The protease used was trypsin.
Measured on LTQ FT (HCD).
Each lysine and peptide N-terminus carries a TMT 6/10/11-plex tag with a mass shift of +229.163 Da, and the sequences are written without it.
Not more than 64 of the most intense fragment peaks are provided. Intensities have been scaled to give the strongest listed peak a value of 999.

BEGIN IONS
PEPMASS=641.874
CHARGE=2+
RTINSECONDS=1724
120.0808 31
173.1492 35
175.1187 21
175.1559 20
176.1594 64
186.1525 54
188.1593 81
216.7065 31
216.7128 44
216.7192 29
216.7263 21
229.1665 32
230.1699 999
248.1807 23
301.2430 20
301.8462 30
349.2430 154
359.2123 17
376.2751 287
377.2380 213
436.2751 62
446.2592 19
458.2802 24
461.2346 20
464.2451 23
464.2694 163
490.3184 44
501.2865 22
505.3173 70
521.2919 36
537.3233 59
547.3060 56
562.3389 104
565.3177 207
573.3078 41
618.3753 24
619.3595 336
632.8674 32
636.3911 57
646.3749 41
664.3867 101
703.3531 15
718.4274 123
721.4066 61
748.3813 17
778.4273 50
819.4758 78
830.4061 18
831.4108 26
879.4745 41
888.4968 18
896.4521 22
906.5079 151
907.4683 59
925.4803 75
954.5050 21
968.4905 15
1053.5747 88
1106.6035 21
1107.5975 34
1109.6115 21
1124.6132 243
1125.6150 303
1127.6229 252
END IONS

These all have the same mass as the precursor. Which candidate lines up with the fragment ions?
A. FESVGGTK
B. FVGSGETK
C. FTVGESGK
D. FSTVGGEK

Pick D, FSTVGGEK. Matched b and y ions: 4 for A, 4 for B, 4 for C and 14 for D.

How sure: 0.99
Assigned peaks:
  120.08 imm. F
  230.17 whole tag
  349.24 a1
  376.28 y1
  377.24 b1
  436.28 a2
  446.26 b2-H2O
  464.27 b2
  505.32 y2
  537.32 a3
  547.31 b3-H2O
  562.34 y3
  565.32 b3
  619.36 y4
  632.87 precursor-H2O^2
  636.39 a4
  646.37 b4-H2O
  664.39 b4
  718.43 y5
  721.41 b5
  778.43 b6
  819.48 y6
  879.47 a7
  888.50 y7-H2O
  906.51 y7
  907.47 b7